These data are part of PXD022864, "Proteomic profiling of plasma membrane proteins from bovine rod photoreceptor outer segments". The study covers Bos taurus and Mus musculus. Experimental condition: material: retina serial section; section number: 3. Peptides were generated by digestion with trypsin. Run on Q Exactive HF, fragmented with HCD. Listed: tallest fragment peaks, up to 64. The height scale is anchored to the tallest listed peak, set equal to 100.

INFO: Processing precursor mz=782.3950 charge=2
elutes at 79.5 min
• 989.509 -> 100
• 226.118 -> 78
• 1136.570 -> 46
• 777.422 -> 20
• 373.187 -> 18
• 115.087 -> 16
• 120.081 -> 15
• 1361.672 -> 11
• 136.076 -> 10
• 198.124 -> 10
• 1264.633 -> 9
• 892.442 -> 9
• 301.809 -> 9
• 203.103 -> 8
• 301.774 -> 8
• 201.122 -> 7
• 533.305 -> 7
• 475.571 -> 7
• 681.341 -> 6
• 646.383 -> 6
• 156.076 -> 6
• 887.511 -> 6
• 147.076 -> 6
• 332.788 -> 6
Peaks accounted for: F immonium at 120.081, PQ-CO internal at 198.124, LS internal at 201.122, b2 at 203.103, PQ internal at 226.118, PQF internal at 373.187, y5 at 533.305, y6 at 646.383, y12++ at 681.341, y7 at 777.422, y8 at 892.442, y9 at 989.509, y10 at 1136.570, y11 at 1264.633, y12 at 1361.672
Sequence: TTPQFPDMILSASR (0.99)
Formula: C68H110N18O22S | Monoisotopic mass: 1562.7763 Da | Precursor mass error: -0.5 ppm | Bonds covered: 8 of 13 | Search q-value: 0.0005 | Source protein: Small ribosomal subunit protein RACK1 (RACK1, P63243) | Taxon: Bos taurus | Termini: one end was not made by the enzyme | Residues whose order the peaks leave open: L10-R14